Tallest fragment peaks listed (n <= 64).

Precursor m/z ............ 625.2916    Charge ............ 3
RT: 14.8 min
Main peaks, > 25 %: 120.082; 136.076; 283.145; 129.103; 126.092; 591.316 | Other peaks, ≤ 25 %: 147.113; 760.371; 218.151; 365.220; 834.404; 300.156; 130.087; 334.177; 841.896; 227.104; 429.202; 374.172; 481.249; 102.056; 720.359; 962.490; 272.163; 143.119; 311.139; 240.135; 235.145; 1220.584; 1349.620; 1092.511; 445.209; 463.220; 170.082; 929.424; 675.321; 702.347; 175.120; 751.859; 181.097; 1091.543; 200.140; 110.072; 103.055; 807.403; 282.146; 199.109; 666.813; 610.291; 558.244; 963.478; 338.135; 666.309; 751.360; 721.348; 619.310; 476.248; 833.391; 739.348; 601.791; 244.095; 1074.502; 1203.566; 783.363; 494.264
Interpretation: FYK(mal)EEEKNEPEFAK - near certain
Precursor mass error: +6.0 ppm; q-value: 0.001; Precursor neutral mass: 1872.853 Da; Order taken from the database: F1-Y2
Assigned peaks: 120.082 Imm-F, 136.076 Imm-Y, 283.145 a2, 129.103 y1-H2O, 591.316 y5, 147.113 y1, 218.151 y2, 365.220 y3, 834.404 y7, 130.087 y1-NH3, 227.104 internal-EP, 374.172 internal-PEF, 102.056 Imm-E, 720.359 y6, 962.490 y8, 311.139 b2, 1220.584 y10, 1349.620 y11, 445.209 internal-PEFA, 675.321 y11^2+, 702.347 y6-H2O, 1091.543 y9, 200.140 y2-H2O, 199.109 internal-EP-CO, 666.813 y11-H2O^2+ 13C, 963.478 y8 13C, 666.309 y11-H2O^2+, 476.248 y4-H2O, 601.791 y10-H2O^2+, 244.095 internal-NE, 1203.566 y10-NH3, 494.264 y4

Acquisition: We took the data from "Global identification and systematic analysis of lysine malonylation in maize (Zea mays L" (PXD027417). Organism(s): Zea mays. Qualitative survey of lysine malonylation in maize young leaves. Leaf protein pooled from three plants was digested, fractionated and enriched with an anti-malonyllysine antibody, then analysed by LC-MS/MS to map malonylation sites; there is no comparison between conditions. Conditions of this sample: strain: Qingnong-11; material: young leaves; time: four-leaf stage; setting: greenhouse, 25 °C; extract: anti-malonyllysine antibody enrichment of tryptic peptides. Proteins were cut into peptides with trypsin. Spectra were recorded on Q Exactive Plus using HCD fragmentation.